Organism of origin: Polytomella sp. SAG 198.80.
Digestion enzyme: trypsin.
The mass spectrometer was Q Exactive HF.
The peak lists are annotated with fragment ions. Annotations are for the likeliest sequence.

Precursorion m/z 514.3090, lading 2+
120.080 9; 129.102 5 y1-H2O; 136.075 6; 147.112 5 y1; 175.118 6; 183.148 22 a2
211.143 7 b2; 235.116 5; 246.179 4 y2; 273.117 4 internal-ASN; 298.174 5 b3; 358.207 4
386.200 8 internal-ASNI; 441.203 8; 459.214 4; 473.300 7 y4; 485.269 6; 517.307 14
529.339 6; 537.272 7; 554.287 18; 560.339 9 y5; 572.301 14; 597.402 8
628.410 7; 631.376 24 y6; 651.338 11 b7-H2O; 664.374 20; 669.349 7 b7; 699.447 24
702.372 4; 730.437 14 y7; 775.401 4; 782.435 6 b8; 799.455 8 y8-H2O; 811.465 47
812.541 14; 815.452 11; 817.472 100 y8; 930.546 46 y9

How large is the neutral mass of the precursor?
The expression (m/z − 1.00728) × 2 evaluates to 1026.603 Da.

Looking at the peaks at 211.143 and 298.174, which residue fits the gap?
The separation is 87.031, consistent with serine (S) at residue mass 87.032.

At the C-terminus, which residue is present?
Lysine [K].

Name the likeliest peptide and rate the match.
PLSVASNIVK
Estimated confidence: 99%